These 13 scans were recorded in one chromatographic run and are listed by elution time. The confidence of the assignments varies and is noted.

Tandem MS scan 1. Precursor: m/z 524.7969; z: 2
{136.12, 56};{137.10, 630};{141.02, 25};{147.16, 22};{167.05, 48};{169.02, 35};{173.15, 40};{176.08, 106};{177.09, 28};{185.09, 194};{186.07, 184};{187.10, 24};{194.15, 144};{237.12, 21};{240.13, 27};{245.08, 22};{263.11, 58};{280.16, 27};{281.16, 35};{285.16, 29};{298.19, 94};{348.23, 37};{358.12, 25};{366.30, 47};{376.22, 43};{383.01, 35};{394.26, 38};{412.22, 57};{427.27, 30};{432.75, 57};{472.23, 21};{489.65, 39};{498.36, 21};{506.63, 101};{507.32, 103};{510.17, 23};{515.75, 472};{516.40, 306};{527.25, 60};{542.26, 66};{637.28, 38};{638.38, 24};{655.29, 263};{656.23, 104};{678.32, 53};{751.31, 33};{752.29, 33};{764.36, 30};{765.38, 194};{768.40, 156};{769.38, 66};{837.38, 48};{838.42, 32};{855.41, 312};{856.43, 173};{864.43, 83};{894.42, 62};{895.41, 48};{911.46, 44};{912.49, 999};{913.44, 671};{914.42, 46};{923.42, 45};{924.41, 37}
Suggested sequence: K(+8.01)GSLENNIR(+10.01)
Confidence in the match: 99%
Mass error: +0.1 ppm; Protein: Large ribosomal subunit protein uL16 (RPL10, P41805); Location: 203-211; Precursor neutral mass: 1047.579 Da
Peaks accounted for: y8 (912.49); y8 isotope (913.44); precursor-H2O^2 (515.75); y7 (855.41); y5 (655.29); y1 (185.09); y7 isotope (856.43); y6 (768.40); b2 (194.15); b2-H2O (176.08); y5 isotope (656.23); y2 (298.19); b8 (864.43); y6 isotope (769.38); y8-H2O (894.42); b3-H2O (263.11); y3 (412.22); y7-H2O (837.38); y1-H2O (167.05); b7 (751.31); y2-H2O (280.16)

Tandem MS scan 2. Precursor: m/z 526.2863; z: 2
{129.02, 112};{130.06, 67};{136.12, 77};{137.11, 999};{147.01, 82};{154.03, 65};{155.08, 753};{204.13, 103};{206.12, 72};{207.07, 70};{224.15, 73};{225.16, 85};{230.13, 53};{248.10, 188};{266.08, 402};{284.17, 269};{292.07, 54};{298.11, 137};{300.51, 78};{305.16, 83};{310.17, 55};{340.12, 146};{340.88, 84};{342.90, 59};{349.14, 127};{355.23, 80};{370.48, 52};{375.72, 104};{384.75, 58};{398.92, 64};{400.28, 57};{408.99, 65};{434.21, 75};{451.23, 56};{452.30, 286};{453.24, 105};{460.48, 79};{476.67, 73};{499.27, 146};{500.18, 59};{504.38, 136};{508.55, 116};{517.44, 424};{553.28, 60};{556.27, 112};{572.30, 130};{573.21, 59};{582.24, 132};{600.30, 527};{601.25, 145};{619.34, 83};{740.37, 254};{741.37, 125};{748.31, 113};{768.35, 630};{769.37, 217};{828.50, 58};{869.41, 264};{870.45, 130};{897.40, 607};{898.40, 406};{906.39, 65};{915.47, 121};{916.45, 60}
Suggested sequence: GR(+10.01)FQTPAEK(+8.01)
Confidence in the match: 99%
Mass error: +0.3 ppm; Protein: Large ribosomal subunit protein uL3 (RPL3, P14126); Location: 368-376; Precursor neutral mass: 1050.558 Da
Peaks accounted for: y1-H2O (137.11); y1 (155.08); b7 (768.35); b8 (897.40); b5 (600.30); precursor-H2O^2 (517.44); b8 isotope (898.40); y4 (452.30); y2 (284.17); a8 (869.41); a7 (740.37); b7 isotope (769.37); b4 (499.27); b5 isotope (601.25); b5-H2O (582.24); a5 (572.30); b6^2 (349.14); y4 isotope (453.24); y3 (355.23); y4-H2O (434.21); b2 (224.15); b2-H2O (206.12); y5 (553.28); b4 isotope (500.18); y7 (828.50)

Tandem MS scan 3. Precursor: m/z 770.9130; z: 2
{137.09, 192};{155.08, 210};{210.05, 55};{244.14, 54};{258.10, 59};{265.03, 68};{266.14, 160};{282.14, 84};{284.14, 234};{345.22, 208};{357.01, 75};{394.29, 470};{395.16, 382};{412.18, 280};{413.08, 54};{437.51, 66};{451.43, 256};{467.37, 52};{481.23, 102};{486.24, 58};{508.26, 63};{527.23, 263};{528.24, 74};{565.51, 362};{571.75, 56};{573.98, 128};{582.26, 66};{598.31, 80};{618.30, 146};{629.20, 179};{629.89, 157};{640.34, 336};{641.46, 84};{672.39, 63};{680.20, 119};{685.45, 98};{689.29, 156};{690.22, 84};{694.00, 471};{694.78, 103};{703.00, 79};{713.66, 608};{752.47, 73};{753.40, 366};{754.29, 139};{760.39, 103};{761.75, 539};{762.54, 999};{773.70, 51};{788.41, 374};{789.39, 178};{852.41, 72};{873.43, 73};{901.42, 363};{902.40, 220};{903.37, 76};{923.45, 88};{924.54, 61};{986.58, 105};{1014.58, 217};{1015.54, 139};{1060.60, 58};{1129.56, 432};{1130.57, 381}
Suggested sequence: DR(+10.01)AQHAVILDQEK(+8.01)
Confidence in the match: 99%
Mass error: -0.6 ppm; Precursor neutral mass: 1539.811 Da
Peaks accounted for: y12^2 (713.66); precursor-H2O^2 (761.75); b12^2 (694.00); b10 (1129.56); b10 isotope (1130.57); b7 (788.41); y6 (753.40); b8 (901.42); b10^2 (565.51); y5 (640.34); y3 (412.18); y4 (527.23); b8^2 (451.43); y2 (284.14); b8 isotope (902.40); b9 (1014.58); y1 (155.08); b6^2 (345.22); y1-H2O (137.09); b7 isotope (789.39); y2-H2O (266.14); b6 (689.29); b5 (618.30); b9 isotope (1015.54); y6 isotope (754.29); a9 (986.58); a7 (760.39); b4 (481.23); y8 (923.45); y5 isotope (641.46); b2 (282.14); b6 isotope (690.22); y4 isotope (528.24); a8 (873.43); y7 (852.41); b2-NH3 (265.03); b6-NH3 (672.39); y8 isotope (924.54); y9 (1060.60); y3 isotope (413.08)

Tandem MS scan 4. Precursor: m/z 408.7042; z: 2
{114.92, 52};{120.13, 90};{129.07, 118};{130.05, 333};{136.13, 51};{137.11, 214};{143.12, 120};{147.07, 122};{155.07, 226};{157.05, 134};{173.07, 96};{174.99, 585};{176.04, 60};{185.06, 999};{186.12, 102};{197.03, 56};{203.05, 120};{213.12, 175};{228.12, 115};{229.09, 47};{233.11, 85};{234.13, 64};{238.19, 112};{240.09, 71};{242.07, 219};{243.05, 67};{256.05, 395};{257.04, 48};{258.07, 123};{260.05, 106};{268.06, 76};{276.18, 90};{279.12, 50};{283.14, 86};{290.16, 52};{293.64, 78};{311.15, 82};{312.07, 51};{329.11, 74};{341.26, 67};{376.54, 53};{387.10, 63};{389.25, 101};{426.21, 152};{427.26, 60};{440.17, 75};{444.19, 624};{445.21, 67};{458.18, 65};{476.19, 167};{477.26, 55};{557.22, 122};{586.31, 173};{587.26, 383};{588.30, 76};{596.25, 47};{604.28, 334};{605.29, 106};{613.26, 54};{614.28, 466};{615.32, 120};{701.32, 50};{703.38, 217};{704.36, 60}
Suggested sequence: DSGIGMTK(+8.01)
Confidence in the match: 99%
Mass error: -0.0 ppm; Precursor neutral mass: 815.394 Da
Peaks accounted for: b2-H2O (185.06); y4 (444.19); a2 (174.99); y6 (614.28); y2 (256.05); y1 (155.07); b3-H2O (242.07); y1-H2O (137.11); y4-H2O (426.21); y5 (557.22); y6 isotope (615.32); b2 (203.05); b3 (260.05); y4 isotope (445.21); y3 (387.10); y7 (701.32); y5^2 (279.12); y6-H2O (596.25)

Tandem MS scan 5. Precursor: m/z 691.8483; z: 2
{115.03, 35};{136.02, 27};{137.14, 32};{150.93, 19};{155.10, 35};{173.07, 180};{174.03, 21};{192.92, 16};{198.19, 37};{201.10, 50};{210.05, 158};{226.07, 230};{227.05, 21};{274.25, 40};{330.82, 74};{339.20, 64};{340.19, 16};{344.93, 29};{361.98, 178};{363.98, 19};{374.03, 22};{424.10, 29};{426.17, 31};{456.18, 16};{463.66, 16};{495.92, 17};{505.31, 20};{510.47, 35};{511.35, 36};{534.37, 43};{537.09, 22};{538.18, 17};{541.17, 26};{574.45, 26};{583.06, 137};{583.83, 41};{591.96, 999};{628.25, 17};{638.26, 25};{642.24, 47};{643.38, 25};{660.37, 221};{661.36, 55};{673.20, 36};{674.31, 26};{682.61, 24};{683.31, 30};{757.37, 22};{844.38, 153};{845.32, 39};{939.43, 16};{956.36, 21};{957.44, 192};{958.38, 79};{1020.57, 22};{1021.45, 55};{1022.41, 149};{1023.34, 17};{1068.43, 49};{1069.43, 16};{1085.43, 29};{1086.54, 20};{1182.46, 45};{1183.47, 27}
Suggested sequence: TVPQISDQETEK(+8.01)
Confidence in the match: 99%
Mass error: +0.3 ppm; Precursor neutral mass: 1381.682 Da
Peaks accounted for: y10^2 (591.96); y8 (957.44); a2 (173.07); y7 (844.38); y10-H2O^2 (583.06); y8 isotope (958.38); b2 (201.10); y9-NH3 (1068.43); y5 (642.24); y10 (1182.46); y7 isotope (845.32); a5 (511.35); y1 (155.10); y1-H2O (137.14); b4 (426.17); y9 (1085.43); y10 isotope (1183.47); y5 isotope (643.38); y6 (757.37); y9 isotope (1086.54); y8-H2O (939.43); y9-NH3 isotope (1069.43)

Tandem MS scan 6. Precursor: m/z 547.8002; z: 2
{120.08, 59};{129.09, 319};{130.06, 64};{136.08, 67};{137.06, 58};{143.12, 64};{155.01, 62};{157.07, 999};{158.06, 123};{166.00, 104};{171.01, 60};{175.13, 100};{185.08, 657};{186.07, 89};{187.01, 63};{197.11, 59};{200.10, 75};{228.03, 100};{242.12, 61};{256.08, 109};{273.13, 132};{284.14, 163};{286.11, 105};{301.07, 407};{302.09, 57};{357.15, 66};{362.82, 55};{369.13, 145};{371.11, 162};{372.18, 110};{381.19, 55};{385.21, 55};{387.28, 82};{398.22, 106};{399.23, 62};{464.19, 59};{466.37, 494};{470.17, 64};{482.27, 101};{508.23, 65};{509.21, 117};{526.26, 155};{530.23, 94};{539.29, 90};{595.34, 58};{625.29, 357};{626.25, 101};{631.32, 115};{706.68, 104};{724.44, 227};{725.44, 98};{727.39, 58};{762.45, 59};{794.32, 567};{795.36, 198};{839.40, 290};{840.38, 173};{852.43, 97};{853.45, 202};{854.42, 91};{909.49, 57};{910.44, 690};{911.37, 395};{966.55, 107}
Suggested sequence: ALADVVQQDK(+8.01)
Confidence in the match: 99%
Mass error: -0.0 ppm; Protein: FACT complex subunit SPT16 (SPT16, P32558); Location: 659-668; Precursor neutral mass: 1093.586 Da
Peaks accounted for: a2 (157.07); y8 (910.44); b2 (185.08); y8 isotope (911.37); y5 (625.29); y7 (839.40); y6 (724.44); y7 isotope (840.38); b4 (371.11); y4 (526.26); y4-NH3 (509.21); b3 (256.08); y3 (398.22); y5 isotope (626.25); a3 (228.03); y6 isotope (725.44); y4-H2O (508.23); b5 (470.17); y1 (155.01); y6^2 (362.82); y3-NH3 (381.19)

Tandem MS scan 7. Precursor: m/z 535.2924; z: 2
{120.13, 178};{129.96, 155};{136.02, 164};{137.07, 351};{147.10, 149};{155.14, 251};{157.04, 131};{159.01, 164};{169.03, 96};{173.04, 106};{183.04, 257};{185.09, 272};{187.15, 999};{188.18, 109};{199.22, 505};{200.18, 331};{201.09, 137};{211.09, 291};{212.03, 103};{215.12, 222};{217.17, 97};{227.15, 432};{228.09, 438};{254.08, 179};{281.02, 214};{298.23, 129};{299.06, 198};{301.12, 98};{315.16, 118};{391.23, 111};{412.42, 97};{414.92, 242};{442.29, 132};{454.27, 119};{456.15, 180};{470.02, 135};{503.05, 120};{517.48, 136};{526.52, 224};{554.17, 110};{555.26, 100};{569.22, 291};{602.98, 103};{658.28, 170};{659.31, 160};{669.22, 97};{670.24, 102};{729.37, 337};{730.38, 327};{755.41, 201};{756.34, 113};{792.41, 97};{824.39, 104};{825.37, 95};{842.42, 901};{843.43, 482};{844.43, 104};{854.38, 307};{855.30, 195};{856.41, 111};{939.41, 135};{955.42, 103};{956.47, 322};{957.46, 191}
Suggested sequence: LNSWDTVVK(+8.01)
Confidence in the match: 99%
Mass error: +0.7 ppm; Precursor neutral mass: 1068.570 Da
Peaks accounted for: y7 (842.42); y7 isotope (843.43); b2 (228.09); y1-H2O (137.07); y8 (956.47); b2-NH3 (211.09); y5 (569.22); y1 (155.14); precursor-H2O^2 (526.52); y6 (755.41); y8 isotope (957.46); y2 (254.08); immonium W (159.01); y8-NH3 (939.41); y4 (454.27); b3 (315.16); y6 isotope (756.34); y7-H2O (824.39)

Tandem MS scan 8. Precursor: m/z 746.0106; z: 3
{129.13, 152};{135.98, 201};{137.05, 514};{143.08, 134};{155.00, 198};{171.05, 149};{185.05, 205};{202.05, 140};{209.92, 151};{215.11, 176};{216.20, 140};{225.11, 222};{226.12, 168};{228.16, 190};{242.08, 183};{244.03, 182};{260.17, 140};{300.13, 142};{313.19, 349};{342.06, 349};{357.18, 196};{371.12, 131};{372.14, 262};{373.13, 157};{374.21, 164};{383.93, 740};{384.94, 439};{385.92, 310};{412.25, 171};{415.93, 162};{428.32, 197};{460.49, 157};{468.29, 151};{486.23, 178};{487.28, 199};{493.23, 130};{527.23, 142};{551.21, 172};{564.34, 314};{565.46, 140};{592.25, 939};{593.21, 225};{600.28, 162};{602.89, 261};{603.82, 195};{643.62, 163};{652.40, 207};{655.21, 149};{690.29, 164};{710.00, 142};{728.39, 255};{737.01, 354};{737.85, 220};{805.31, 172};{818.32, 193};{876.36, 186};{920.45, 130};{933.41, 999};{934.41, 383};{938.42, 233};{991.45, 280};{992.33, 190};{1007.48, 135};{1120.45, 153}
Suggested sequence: R(+10.01)YYVPEDPSQDADYDVSAK(+8.01)
Confidence in the match: 99%
Mass error: +0.6 ppm; Protein: Glycogen debranching enzyme (GDB1, Q06625); Location: 1323-1341; Precursor neutral mass: 2235.010 Da
Peaks accounted for: b7 (933.41); b4 (592.25); y1-H2O (137.05); b7 isotope (934.41); y3 (313.19); a4 (564.34); y9 (991.45); b4 isotope (593.21); y12^2 (652.40); immonium Y (135.98); y1 (155.00); b6 (818.32); y9 isotope (992.33); y8 (876.36); y7 (805.31); y4 (412.25); y2 (226.12); y6 (690.29); y13^2 (710.00); y5 (527.23); b3 (493.23)

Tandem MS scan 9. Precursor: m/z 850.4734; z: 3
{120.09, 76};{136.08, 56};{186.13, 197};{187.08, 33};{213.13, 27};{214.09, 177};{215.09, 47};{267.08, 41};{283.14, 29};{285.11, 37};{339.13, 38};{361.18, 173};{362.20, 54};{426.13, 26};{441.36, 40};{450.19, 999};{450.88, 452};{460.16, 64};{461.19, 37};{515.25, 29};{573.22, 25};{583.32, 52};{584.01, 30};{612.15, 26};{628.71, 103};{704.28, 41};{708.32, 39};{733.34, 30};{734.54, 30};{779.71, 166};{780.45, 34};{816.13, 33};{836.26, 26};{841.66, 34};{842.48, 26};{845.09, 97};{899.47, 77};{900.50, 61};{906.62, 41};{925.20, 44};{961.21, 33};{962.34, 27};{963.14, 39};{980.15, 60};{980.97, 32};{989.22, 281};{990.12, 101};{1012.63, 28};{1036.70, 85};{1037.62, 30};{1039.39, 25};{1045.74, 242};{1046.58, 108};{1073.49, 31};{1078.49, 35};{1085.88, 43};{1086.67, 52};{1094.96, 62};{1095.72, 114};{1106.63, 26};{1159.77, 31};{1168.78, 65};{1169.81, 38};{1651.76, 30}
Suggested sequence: NVFVIGATNR(+10.01)PDQIDPAILR(+10.01)PGR(+10.01)
Confidence in the match: 90%
Mass error: -1.3 ppm; Protein: Cell division control protein 48 (CDC48, P25694); Location: 626-648; Precursor neutral mass: 2548.398 Da
Peaks accounted for: y8^2 (450.19); y18^2 (989.22); y19^2 (1045.74); a2 (186.13); b2 (214.09); b3 (361.18); y21^3 (779.71); y11^2 (628.71); y19-H2O^2 (1036.70); immonium F (120.09); y21^2 (1168.78); b4 (460.16); b3 isotope (362.20); y16^2 (925.20); y3 (339.13); b5 (573.22)

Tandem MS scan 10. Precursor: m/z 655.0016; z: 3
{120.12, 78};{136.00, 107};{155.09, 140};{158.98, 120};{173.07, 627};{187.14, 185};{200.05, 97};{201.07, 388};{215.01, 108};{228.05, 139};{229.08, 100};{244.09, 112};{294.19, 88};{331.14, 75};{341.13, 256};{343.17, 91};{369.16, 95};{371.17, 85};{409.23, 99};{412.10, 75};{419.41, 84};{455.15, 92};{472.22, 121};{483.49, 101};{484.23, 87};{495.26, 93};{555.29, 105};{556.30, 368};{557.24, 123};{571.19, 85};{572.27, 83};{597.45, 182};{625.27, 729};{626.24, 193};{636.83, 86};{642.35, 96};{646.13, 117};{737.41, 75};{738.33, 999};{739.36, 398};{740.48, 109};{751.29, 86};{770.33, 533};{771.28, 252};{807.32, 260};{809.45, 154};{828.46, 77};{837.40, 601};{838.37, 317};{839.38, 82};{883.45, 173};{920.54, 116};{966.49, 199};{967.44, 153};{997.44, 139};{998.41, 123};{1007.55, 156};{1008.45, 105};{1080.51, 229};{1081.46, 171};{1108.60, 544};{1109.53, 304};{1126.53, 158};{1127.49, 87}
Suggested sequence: R(+10.01)EVDDLVENLDVSQWK(+8.01)
Confidence in the match: 99%
Mass error: +0.8 ppm; Protein: Protein transport protein SEC31 (SEC31, P38968); Location: 579-594; Precursor neutral mass: 1961.983 Da
Peaks accounted for: b6 (738.33); b5 (625.27); b7 (837.40); y6 (770.33); b6 isotope (739.36); y4 (556.30); b7 isotope (838.37); y2 (341.13); y6 isotope (771.28); b9 (1080.51); b8 (966.49); b5 isotope (626.24); b10^2 (597.45); y7 (883.45); b9 isotope (1081.46); y9 (1126.53); a7 (809.45); b8 isotope (967.44); y1 (155.09); y8 (997.44); y4 isotope (557.24); immonium W (158.98); b8^2 (484.23); y9 isotope (1127.49); b7^2 (419.41)

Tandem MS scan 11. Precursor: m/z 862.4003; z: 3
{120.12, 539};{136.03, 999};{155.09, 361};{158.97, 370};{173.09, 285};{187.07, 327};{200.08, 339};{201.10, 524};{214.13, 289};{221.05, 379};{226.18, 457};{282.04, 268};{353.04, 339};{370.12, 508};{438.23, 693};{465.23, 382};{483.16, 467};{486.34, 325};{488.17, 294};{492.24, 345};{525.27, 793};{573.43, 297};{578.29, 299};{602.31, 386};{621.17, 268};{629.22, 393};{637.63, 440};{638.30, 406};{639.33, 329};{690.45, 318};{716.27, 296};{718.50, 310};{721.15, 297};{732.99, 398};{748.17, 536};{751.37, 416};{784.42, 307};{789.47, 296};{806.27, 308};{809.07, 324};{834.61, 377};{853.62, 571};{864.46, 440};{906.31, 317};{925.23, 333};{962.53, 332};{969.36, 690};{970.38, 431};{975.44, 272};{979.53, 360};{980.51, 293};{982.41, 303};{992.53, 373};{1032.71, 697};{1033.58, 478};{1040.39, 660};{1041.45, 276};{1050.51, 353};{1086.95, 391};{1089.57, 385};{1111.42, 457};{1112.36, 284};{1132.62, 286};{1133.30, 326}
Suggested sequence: QLQITN(+0.98)GFANDAAQAAYDLNSDDK via the M+1 peak
Confidence in the match: 60%
Alternatives: QLQITNGFAN(+0.98)DAAQAAYDLNSDDK via the M+1 peak (5%); other (35%)
Precursor neutral mass: 2584.179 Da (M+1 peak)
Peaks accounted for, assuming the first: immonium Y (136.03); y8 (969.36); y9 (1040.39); immonium F (120.12); b3 (370.12); b4 (483.16); y10 (1111.42); b12^2 (637.63); y8 isotope (970.38); b4-H2O (465.23); y7 (806.27); y5 (578.29); b9^2 (488.17); a2 (214.13); y10 isotope (1112.36); y9 isotope (1041.45)

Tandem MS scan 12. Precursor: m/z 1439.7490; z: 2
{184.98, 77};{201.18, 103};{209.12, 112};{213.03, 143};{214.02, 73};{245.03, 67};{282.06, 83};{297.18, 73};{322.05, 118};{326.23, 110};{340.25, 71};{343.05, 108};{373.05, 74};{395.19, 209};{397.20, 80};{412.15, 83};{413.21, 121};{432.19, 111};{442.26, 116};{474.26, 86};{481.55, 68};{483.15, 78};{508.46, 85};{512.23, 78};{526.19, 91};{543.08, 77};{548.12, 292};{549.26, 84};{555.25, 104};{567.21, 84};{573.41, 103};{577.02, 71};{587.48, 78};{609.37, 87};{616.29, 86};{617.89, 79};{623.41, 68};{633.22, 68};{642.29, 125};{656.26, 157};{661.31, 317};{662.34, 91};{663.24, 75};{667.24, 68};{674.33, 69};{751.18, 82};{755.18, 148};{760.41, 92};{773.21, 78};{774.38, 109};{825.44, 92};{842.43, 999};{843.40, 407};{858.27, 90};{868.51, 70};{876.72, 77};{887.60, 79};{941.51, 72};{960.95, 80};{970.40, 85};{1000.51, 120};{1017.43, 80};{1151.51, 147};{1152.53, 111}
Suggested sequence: VLLSIC(+57.02)SLLTDANPDDPLVPEIAHIY
Confidence in the match: 90%
Mass error: +0.0 ppm; Protein: Ubiquitin-conjugating enzyme E2 4 (UBC4, P15731); Location: 103-128; Precursor neutral mass: 2877.483 Da
Peaks accounted for: y7 (842.43); y7 isotope (843.40); b4-H2O (395.19); y10 (1151.51); b2 (213.03); b4 (413.21); y10 isotope (1152.53); y3 (432.19); b3 (326.23); b5 (526.19); y5 (616.29); a2 (184.98); y8 (941.51); b8-H2O (868.51)

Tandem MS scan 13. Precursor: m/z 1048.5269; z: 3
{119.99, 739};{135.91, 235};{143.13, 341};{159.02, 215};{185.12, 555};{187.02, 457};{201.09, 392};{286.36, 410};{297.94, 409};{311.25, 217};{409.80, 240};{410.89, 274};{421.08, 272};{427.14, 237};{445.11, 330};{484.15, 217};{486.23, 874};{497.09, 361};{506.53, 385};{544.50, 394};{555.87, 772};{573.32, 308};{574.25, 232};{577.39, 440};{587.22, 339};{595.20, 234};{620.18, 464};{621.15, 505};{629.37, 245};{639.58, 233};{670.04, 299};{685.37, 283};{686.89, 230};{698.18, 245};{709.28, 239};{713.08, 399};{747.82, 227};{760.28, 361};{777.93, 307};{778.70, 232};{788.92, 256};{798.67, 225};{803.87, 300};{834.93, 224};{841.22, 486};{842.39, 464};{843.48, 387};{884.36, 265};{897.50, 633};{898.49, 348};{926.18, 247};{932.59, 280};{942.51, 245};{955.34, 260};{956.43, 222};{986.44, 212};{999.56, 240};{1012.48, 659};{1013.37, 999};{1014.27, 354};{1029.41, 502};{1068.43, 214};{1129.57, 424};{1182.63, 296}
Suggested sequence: R(+10.01)TLSSSAQTSVEIDSLFEGIDFYTSITR(+10.01)
Confidence in the match: 99%
Mass error: +0.5 ppm; Precursor neutral mass: 3142.559 Da
Peaks accounted for: y4 (486.23); immonium F (119.99); y8 (1012.48); y7 (897.50); y1 (185.12); b10 (1029.41); b8 (841.22); y2 (286.36); y7 isotope (898.49); y5 (587.22); y10 (1182.63); a7 (685.37); b8^2 (421.08); b12^2 (629.37); b9 (942.51); y17-H2O^2 (999.56); immonium Y (135.91)

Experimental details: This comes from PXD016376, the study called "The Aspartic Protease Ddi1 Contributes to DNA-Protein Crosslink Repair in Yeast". In terms of species, the sample is from Saccharomyces cerevisiae. Conditions of this sample: material: chromatin fraction. The peptides result from digestion with trypsin. The mass spectrometer used was Orbitrap Fusion, with HCD as the fragmentation method. Low-resolution MS/MS; allow 0.5 m/z on fragment masses.